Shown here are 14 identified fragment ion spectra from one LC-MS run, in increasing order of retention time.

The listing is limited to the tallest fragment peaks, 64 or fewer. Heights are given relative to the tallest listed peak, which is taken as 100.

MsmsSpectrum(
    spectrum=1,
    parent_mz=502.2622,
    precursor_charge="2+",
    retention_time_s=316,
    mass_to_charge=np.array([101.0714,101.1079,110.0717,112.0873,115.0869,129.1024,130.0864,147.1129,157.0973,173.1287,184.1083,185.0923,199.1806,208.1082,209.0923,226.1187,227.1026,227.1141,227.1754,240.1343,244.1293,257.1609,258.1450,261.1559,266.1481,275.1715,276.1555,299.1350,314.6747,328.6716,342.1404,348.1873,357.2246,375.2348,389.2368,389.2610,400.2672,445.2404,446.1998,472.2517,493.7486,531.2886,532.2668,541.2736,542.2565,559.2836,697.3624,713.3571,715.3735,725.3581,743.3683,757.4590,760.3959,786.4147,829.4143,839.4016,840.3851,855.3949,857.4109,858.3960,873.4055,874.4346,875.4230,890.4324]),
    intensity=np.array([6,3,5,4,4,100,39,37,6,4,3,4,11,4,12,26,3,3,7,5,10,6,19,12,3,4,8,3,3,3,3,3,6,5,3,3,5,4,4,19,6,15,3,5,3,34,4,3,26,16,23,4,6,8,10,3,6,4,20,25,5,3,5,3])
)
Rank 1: LSRDSPSNK [almost certain]
Calculated monoisotopic mass: 1002.5094 Da
Bonds covered: 7 of 8
Marked peaks:
immonium K 101.1079
immonium R-NH3 112.0873
y1-H2O 129.1024
y1-NH3 130.0864
y1 147.1129
int. SP-CO 157.0973
a2 173.1287
int. SP 185.0923
y2-NH3 244.1293
y2 261.1559
int. PSN 299.1350
b6(2+) 328.6716
y3 348.1873
b3 357.2246
y4 445.2404
int. SRDS 446.1998
b4 472.2517
precursor-NH3(2+) 493.7486
a5 531.2886
y5 532.2668
b5-H2O 541.2736
b5-NH3 542.2565
b5 559.2836
a7 715.3735
b7-H2O 725.3581
b7 743.3683
a8 829.4143
b8-H2O 839.4016
b8-NH3 840.3851
b8 857.4109
y8-NH3 873.4055
y8 890.4324

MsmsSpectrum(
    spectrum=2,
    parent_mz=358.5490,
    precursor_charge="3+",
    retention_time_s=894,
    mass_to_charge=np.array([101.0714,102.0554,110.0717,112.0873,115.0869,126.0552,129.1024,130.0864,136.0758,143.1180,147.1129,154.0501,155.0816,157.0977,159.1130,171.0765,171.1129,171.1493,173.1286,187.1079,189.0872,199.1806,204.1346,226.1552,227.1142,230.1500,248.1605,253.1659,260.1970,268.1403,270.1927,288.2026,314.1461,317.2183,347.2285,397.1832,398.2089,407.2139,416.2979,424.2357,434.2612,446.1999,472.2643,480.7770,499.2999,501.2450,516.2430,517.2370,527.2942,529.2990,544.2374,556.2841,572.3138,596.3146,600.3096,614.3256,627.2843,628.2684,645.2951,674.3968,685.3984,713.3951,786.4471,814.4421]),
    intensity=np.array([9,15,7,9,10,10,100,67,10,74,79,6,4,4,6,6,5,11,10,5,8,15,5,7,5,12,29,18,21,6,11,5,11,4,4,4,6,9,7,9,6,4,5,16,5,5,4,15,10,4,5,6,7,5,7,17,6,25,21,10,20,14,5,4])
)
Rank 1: LLRQESVTK [almost certain]
Calculated monoisotopic mass: 1072.6241 Da
Bonds covered: 6 of 8
Species: Mus musculus
Marked peaks:
immonium Q 101.0714
immonium E 102.0554
immonium R-NH3 112.0873
y1-H2O 129.1024
y1-NH3 130.0864
y1 147.1129
a2 199.1806
y2-H2O 230.1500
y2 248.1605
y3 347.2285
y7(2+) 424.2357
y4 434.2612
y8-NH3(2+) 472.2643
y8(2+) 480.7770
int. RQES 501.2450
int. LRQE 527.2942

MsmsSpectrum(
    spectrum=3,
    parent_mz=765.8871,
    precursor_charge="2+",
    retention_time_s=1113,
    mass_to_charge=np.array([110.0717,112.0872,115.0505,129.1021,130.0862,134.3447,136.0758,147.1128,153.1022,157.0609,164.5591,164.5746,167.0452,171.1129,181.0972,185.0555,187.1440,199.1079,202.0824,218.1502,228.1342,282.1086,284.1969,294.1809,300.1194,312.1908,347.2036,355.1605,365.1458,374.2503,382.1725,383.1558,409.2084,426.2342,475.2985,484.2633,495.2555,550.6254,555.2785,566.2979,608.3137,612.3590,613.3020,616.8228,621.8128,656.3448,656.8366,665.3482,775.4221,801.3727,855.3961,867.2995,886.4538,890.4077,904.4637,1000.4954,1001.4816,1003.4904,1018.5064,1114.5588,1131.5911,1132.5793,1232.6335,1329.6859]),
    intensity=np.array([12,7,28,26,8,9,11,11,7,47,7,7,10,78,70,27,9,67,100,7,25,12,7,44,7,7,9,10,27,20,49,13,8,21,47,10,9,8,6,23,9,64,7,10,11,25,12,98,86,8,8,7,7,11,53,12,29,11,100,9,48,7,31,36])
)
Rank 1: SNPTLNEYHTRAK [almost certain]
Calculated monoisotopic mass: 1529.7587 Da
Bonds covered: 11 of 12
Species: Mus musculus
Marked peaks:
immonium H 110.0717
immonium R-NH3 112.0872
y1-H2O 129.1021
y1-NH3 130.0862
immonium Y 136.0758
y1 147.1128
int. PT-CO 171.1129
int. PT-H2O 181.0972
b2-NH3 185.0555
int. PT 199.1079
b2 202.0824
y2 218.1502
int. LN 228.1342
b3-NH3 282.1086
int. PTL-H2O 294.1809
int. PTL 312.1908
y3 374.2503
b4-H2O 382.1725
b4-NH3 383.1558
int. NPTL 426.2342
y4 475.2985
b5-H2O 495.2555
int. PTLNE 555.2785
y9(2+) 566.2979
y10-NH3(2+) 608.3137
y5 612.3590
y10(2+) 616.8228
y11-H2O(2+) 656.3448
y11-NH3(2+) 656.8366
y11(2+) 665.3482
y6 775.4221
y7-H2O 886.4538
y7 904.4637
y8-H2O 1000.4954
y8-NH3 1001.4816
y8 1018.5064
y9-NH3 1114.5588
y9 1131.5911
y10 1232.6335
y11 1329.6859

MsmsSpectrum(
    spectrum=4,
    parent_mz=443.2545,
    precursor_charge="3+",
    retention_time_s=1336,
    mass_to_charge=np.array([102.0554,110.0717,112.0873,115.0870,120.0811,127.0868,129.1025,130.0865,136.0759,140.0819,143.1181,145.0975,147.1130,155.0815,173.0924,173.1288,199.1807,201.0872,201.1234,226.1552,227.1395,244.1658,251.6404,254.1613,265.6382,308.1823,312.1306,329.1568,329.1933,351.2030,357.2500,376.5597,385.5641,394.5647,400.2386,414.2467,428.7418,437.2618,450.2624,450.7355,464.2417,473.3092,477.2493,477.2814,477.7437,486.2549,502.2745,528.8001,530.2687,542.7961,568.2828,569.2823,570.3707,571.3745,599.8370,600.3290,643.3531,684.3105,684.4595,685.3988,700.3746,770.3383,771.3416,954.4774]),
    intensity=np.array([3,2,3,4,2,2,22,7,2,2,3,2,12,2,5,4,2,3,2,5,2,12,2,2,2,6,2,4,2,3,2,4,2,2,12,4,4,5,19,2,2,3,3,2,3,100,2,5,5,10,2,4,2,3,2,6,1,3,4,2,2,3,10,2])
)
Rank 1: ATRNSIGRDIPK [almost certain]
Calculated monoisotopic mass: 1326.7368 Da
Bonds covered: 9 of 11
Species: Mus musculus
Marked peaks:
immonium R-NH3 112.0873
y1-H2O 129.1025
y1-NH3 130.0865
a2 145.0975
y1 147.1130
b2-H2O 155.0815
b2 173.0924
int. SI-CO 173.1288
int. SI 201.1234
y2-H2O 226.1552
y2-NH3 227.1395
y2 244.1658
b5(2+) 265.6382
int. GRD 329.1568
b3 329.1933
y3 357.2500
int. SIGR 414.2467
b8(2+) 428.7418
b9-H2O(2+) 477.2493
b9-NH3(2+) 477.7437
b9(2+) 486.2549
a5 502.2745
b5 530.2687
b10(2+) 542.7961
b6 643.3531
y6 685.3988
b7 700.3746
b9-NH3 954.4774

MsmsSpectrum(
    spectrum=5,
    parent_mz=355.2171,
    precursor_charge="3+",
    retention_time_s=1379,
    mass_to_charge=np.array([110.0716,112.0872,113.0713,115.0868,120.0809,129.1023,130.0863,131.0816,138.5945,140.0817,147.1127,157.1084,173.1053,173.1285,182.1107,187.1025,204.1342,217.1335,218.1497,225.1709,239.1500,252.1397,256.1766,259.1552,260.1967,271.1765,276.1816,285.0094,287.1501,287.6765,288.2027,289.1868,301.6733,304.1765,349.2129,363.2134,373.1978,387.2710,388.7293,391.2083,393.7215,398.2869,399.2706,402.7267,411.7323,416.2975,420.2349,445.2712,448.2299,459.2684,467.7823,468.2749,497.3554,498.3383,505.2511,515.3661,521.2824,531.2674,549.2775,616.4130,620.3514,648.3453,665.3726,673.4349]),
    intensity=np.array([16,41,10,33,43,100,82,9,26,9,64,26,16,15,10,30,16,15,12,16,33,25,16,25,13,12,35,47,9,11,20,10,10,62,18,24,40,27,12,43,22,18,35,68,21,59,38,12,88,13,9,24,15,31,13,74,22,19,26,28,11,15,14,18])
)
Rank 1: RFSGTVRLK [almost certain]
Calculated monoisotopic mass: 1062.6298 Da
Bonds covered: 7 of 8
Species: Mus musculus
Marked peaks:
immonium R-NH3 112.0872
immonium F 120.0809
y1-H2O 129.1023
y1-NH3 130.0863
y1 147.1127
b3-H2O(2+) 187.1025
int. VR 256.1766
y2 260.1967
a2 276.1816
b2-NH3 287.1501
b2 304.1765
precursor-H2O(3+) 349.2129
a3 363.2134
b3-H2O 373.1978
b3 391.2083
b7-H2O(2+) 393.7215
y3-H2O 398.2869
y3-NH3 399.2706
b7(2+) 402.7267
y3 416.2975
a4 420.2349
b4 448.2299
b8(2+) 459.2684
y4-H2O 497.3554
y4-NH3 498.3383
y4 515.3661
a5 521.2824
b5-H2O 531.2674
b5 549.2775
y5 616.4130
a6 620.3514
b6 648.3453
y6 673.4349

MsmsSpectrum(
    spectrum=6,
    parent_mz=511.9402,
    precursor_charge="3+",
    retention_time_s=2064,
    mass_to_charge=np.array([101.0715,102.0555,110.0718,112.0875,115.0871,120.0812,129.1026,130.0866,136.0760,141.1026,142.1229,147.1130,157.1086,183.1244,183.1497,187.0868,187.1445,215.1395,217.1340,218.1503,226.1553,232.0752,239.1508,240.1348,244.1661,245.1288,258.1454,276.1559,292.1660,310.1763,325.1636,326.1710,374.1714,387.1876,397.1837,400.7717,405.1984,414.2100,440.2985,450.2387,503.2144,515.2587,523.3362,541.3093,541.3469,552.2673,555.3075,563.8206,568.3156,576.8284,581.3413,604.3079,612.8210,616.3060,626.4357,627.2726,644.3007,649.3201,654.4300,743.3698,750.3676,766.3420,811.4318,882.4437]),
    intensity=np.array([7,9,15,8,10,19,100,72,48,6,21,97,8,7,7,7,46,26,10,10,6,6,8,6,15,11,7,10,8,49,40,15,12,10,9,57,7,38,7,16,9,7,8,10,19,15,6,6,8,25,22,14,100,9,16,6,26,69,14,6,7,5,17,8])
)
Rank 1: RAADTEVRPLDYK [almost certain]
Calculated monoisotopic mass: 1532.7947 Da
Bonds covered: 8 of 12
Species: Mus musculus
Marked peaks:
immonium E 102.0555
immonium R-NH3 112.0875
y1-H2O 129.1026
y1-NH3 130.0866
immonium Y 136.0760
y1 147.1130
y2-H2O 292.1660
y2 310.1763
int. PLD 326.1710
b4-NH3 397.1837
b4 414.2100
b8(2+) 450.2387
b5 515.2587
b10(2+) 555.3075
b11-NH3(2+) 604.3079
b11(2+) 612.8210
a6 616.3060
b6-NH3 627.2726
b6 644.3007
b7 743.3698
b8-NH3 882.4437

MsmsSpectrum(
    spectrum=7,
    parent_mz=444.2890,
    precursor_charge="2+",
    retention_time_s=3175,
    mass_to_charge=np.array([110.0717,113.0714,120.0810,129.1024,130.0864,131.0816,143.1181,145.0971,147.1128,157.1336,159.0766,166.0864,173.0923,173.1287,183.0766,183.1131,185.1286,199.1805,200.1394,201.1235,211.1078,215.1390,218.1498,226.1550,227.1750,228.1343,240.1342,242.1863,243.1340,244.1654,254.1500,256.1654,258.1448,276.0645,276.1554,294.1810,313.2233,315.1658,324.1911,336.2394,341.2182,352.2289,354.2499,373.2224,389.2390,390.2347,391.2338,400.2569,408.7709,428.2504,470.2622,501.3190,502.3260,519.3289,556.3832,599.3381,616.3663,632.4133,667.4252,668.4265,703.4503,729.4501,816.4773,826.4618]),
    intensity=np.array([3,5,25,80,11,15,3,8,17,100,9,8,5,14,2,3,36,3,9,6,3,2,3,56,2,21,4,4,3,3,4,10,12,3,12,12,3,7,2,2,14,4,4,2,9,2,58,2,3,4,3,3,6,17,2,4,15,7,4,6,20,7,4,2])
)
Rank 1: ALAIKPKF [almost certain]
Calculated monoisotopic mass: 886.5640 Da
Bonds covered: 7 of 7
Species: Mus musculus
Marked peaks:
immonium F 120.0810
a2 157.1336
y1 166.0864
b2 185.1286
int. KP 226.1550
int. IK 242.1863
b3 256.1654
y2 294.1810
int. AIK 313.2233
y6(2+) 352.2289
int. KPK 354.2499
y3-H2O 373.2224
y3 391.2338
y7-NH3(2+) 400.2569
y7(2+) 408.7709
y4-H2O 501.3190
y4 519.3289
y5 632.4133
y6 703.4503

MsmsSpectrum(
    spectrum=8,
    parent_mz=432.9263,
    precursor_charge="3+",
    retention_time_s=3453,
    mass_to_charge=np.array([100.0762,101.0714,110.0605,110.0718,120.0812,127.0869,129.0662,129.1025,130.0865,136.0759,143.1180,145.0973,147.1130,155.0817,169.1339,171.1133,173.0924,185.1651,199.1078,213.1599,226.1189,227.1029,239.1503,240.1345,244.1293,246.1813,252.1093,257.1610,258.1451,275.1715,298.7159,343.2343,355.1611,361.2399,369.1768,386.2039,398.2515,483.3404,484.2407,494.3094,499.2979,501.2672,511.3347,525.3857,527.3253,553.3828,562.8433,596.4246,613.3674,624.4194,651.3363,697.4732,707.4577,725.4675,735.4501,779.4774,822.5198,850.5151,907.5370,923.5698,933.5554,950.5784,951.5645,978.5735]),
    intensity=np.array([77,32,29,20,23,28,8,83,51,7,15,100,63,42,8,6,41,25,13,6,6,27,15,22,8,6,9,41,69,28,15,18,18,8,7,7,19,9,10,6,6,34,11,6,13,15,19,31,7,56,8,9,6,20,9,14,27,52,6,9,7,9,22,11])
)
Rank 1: ATAGLRLLPEQK [almost certain]
Calculated monoisotopic mass: 1295.7561 Da
Bonds covered: 6 of 11
Species: Mus musculus
Marked peaks:
immonium Q 101.0714
y1-H2O 129.1025
y1-NH3 130.0865
a2 145.0973
y1 147.1130
b2-H2O 155.0817
b2 173.0924
b3-H2O 226.1189
b3 244.1293
y2-H2O 257.1610
y2-NH3 258.1451
y2 275.1715
int. PEQ 355.1611
y3-H2O 386.2039
int. AGLR 398.2515
y4-NH3 484.2407
y4 501.2672
y9(2+) 527.3253
y10(2+) 562.8433
y11(2+) 613.3674
b8-NH3 779.4774

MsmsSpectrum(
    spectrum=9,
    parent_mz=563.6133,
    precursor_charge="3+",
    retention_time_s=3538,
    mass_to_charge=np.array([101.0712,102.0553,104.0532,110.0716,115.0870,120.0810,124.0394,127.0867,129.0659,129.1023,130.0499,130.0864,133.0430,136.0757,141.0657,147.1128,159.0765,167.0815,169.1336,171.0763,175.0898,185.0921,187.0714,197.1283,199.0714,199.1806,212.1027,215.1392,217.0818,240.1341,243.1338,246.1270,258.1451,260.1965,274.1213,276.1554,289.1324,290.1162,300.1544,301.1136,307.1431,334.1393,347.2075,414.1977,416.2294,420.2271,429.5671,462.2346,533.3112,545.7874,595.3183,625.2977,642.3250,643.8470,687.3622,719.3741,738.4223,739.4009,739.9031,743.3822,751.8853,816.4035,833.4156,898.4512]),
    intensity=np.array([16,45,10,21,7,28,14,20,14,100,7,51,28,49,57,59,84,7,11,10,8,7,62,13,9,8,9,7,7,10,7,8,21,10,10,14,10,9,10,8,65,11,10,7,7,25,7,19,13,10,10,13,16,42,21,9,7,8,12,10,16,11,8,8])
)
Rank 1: GEESPVTRAAAAC[Carbamidomethyl]LEK [almost certain]
Calculated monoisotopic mass: 1687.8199 Da
Bonds covered: 9 of 15
Species: Mus musculus
Marked peaks:
immonium E 102.0553
y1-H2O 129.1023
y1-NH3 130.0864
immonium C(cam) 133.0430
y1 147.1128
a2 159.0765
b2 187.0714
y2-H2O 258.1451
y2 276.1554
y10(2+) 545.7874
y11(2+) 595.3183
y12(2+) 643.8470
y13(2+) 687.3622
y14(2+) 751.8853
y15(2+) 816.4035
y8 833.4156

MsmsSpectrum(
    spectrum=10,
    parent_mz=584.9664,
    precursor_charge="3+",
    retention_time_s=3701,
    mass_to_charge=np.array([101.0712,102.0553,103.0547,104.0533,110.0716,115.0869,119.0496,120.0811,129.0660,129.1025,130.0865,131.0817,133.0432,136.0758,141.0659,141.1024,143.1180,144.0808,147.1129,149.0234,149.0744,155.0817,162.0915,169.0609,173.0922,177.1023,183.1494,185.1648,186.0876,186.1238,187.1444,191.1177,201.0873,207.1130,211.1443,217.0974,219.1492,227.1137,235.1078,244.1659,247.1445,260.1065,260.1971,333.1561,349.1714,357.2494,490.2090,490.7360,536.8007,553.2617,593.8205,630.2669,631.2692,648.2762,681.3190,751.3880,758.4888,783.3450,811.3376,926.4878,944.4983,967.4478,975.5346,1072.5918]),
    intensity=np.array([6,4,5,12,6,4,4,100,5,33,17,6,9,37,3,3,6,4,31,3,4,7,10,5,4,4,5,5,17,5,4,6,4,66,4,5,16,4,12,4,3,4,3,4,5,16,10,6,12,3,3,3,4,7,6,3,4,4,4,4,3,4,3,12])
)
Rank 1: SFGQFNPGC[Carbamidomethyl]VERVKK [highly likely]
Calculated monoisotopic mass: 1751.8777 Da
Bonds covered: 6 of 14
Species: Mus musculus
Marked peaks:
immonium Q 101.0712
immonium E 102.0553
immonium F 120.0811
y1-H2O 129.1025
y1-NH3 130.0865
immonium C(cam) 133.0432
y1 147.1129
int. PG 155.0817
int. GQ 186.0876
a2 207.1130
b2-H2O 217.0974
b2 235.1078
int. C[Carbamidomethyl]V 260.1065
int. FGQ 333.1561
y3-NH3 357.2494
y9(2+) 536.8007
y10(2+) 593.8205
y13-NH3(2+) 751.3880
y6 758.4888
y8 975.5346
y9 1072.5918

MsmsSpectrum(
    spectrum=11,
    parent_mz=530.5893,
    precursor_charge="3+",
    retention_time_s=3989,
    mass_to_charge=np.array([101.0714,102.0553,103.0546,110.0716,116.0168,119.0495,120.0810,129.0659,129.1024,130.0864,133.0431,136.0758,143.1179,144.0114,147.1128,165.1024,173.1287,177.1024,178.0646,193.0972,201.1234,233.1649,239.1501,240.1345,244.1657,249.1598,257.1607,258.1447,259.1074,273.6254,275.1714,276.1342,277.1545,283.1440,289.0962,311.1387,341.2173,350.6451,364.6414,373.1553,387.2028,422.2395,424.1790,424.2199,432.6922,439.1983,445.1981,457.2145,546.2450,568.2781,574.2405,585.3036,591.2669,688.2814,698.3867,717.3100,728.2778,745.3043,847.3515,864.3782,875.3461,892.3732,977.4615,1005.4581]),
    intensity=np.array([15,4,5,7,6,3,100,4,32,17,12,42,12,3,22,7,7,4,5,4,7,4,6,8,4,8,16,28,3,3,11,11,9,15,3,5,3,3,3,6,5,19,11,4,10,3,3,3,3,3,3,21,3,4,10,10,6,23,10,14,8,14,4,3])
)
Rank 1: C[Carbamidomethyl]QRENGFIYFQK [almost certain]
Calculated monoisotopic mass: 1588.7456 Da
Bonds covered: 10 of 11
Species: Mus musculus
Marked peaks:
immonium Q 101.0714
immonium E 102.0553
immonium F 120.0810
y1-H2O 129.1024
y1-NH3 130.0864
a1 133.0431
immonium Y 136.0758
y1 147.1128
int. IY-CO 249.1598
y2-H2O 257.1607
y2-NH3 258.1447
y2 275.1714
int. FQ 276.1342
int. IY 277.1545
int. YF-CO 283.1440
b2 289.0962
int. YF 311.1387
b6-NH3(2+) 364.6414
b6(2+) 373.1553
y3 422.2395
int. FIY 424.2199
int. YFQ 439.1983
b3 445.1981
int. RENG 457.2145
a4 546.2450
y4-NH3 568.2781
b4 574.2405
y4 585.3036
b5 688.2814
y5 698.3867
a6 717.3100
b6-NH3 728.2778
b6 745.3043
a7 864.3782
b7-NH3 875.3461
b7 892.3732
a8 977.4615
b8 1005.4581

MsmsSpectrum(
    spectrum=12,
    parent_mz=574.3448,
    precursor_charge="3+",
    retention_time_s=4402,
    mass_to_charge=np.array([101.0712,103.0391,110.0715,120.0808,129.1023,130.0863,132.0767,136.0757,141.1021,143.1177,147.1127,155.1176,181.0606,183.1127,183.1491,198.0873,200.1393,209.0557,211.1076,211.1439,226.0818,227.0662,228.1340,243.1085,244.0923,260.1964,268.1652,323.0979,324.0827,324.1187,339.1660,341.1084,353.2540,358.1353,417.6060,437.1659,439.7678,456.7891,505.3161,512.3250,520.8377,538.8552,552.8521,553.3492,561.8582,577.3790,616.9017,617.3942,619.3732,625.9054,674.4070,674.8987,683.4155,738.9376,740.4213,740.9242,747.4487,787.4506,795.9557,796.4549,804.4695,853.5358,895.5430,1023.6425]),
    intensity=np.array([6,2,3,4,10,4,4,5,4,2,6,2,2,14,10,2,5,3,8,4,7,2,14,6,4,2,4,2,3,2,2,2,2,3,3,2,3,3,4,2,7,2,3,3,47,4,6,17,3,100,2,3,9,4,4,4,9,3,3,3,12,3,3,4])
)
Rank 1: INQDPLGIQGRRILK [almost certain]
Calculated monoisotopic mass: 1720.0108 Da
Bonds covered: 8 of 14
Species: Mus musculus
Marked peaks:
immonium Q 101.0712
y1-H2O 129.1023
y1-NH3 130.0863
y1 147.1127
int. PL-CO 183.1491
a2 200.1393
b2-NH3 211.1076
int. PL 211.1439
b2 228.1340
int. NQ 243.1085
int. QD 244.0923
y2 260.1964
int. PLG 268.1652
b3-NH3 339.1660
int. NQD 358.1353
y9-NH3(2+) 512.3250
y9(2+) 520.8377
y10(2+) 577.3790
y11-NH3(2+) 617.3942
y11(2+) 625.9054
y12-H2O(2+) 674.4070
y12(2+) 683.4155
y13-NH3(2+) 738.9376
y13(2+) 747.4487
y14-NH3(2+) 795.9557
y14-NH3(2+) M+1 796.4549
y14(2+) 804.4695
y7-NH3 853.5358
y9-NH3 1023.6425

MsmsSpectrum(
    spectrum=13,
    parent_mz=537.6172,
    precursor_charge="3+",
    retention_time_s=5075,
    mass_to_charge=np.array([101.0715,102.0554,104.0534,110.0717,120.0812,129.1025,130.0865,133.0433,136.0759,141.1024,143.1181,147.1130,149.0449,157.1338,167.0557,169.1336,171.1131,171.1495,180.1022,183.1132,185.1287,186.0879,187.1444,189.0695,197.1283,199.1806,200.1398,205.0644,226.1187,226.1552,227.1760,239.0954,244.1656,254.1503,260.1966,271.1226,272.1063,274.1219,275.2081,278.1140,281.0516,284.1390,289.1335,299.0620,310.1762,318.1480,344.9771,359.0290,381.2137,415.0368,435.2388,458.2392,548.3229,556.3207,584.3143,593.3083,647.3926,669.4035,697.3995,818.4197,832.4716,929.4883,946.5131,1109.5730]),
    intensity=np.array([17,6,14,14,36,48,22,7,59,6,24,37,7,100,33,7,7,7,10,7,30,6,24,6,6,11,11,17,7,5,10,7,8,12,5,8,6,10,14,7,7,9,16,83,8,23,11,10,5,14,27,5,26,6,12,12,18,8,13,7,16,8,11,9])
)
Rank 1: ALM[Oxidation]GLYNGQVLC[Carbamidomethyl]KK [almost certain]
Calculated monoisotopic mass: 1609.8320 Da
Bonds covered: 9 of 13
Species: Mus musculus
Marked peaks:
immonium Q 101.0715
immonium M 104.0534
y1-H2O 129.1025
y1-NH3 130.0865
immonium C(cam) 133.0433
immonium Y 136.0759
y1 147.1130
a2 157.1338
b2 185.1287
y2 275.2081
int. LM[Oxidation]G 318.1480
y3 435.2388
y4 548.3229
y5 647.3926
y7 832.4716
y8-NH3 929.4883
y8 946.5131
y9 1109.5730

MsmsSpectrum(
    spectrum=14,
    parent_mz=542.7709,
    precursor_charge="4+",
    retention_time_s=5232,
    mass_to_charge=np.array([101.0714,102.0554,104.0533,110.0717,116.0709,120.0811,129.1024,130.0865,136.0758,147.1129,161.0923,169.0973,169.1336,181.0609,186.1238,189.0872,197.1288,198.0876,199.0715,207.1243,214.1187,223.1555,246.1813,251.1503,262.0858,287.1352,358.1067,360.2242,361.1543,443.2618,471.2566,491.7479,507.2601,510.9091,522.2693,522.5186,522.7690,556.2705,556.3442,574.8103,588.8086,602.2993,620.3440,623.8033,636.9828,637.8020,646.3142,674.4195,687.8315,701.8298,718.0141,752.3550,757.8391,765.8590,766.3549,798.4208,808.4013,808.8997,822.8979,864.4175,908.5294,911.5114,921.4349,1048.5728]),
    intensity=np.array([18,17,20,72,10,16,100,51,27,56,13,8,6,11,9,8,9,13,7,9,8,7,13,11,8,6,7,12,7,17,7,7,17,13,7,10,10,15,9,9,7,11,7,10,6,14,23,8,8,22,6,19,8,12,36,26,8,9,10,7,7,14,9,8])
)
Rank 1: QDMARQLREYQELM[Oxidation]NVK [highly likely]
Calculated monoisotopic mass: 2167.0514 Da
Bonds covered: 6 of 16
Marked peaks:
a1 101.0714
immonium E 102.0554
immonium M 104.0533
y1-H2O 129.1024
y1-NH3 130.0865
immonium Y 136.0758
y1 147.1129
y2 246.1813
b3-NH3 358.1067
y3 360.2242
int. M[Oxidation]NV 361.1543
y4-CH4SO 443.2618
b8-NH3(2+) 491.7479
y4 507.2601
b9-NH3(2+) 556.2705
y5-CH4SO 556.3442
y5 620.3440
b10-NH3(2+) 637.8020
b10(2+) 646.3142
b11-NH3(2+) 701.8298
b12-H2O(2+) 765.8590
b12-NH3(2+) 766.3549
b13-NH3(2+) 822.8979

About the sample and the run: The sample under study is from Mus musculus. Proteolytic enzyme: trypsin. Fragmented by HCD.